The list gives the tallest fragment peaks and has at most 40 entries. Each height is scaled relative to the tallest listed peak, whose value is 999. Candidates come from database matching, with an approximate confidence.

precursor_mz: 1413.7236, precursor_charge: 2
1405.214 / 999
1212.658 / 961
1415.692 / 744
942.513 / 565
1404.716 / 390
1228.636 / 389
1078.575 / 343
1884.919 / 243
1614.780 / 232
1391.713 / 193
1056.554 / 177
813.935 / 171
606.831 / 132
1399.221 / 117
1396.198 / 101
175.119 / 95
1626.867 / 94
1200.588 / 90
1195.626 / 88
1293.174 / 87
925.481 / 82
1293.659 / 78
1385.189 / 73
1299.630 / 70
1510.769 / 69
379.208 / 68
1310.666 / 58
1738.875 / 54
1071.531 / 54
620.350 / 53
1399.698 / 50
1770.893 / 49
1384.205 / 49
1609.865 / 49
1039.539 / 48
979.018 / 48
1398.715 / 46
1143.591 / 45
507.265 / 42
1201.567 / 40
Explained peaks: y(1) = 175.119 | y(3) = 379.208 | y(4) = 507.265 | y(5) = 620.350 | y(8) = 942.513 | y(9) = 1056.554 | y(10) = 1212.658 | y(14) = 1626.867 | y(14) 2+ = 813.935 | y(19) 2+ = 1078.575 | y(22) 2+ = 1228.636 | b(10) = 1071.531 | b(11) = 1200.588 | b(12) = 1299.630 | b(15) = 1614.780 | b(16) = 1770.893 | b(17) = 1884.919 | y(8)-NH3 = 925.481 | y(9)-NH3 = 1039.539 | y(10)-NH3 = 1195.626 | y(11)-NH3 = 1310.666 | y(13)-NH3 = 1510.769 | y(15)-NH3 = 1738.875 | parent-H2O 2+ = 1404.716 | parent-NH3 2+ = 1405.214
Best hit: LQEGNESLTVEVSIDRNPPQLQGFR
Estimated confidence: 0.99
Calculated mass: 2825.4308 Da; Intensity explained: 75%; Taxon: Homo sapiens; Measured neutral mass: 2825.433 Da; Order not shown by the fragments: L1-E3, G4-E6, S7-V10, S13-D15, P18-Q20, G23-F24

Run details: The sample was sourced from Homo sapiens. The peptides result from digestion with trypsin. Fragmentation method: HCD.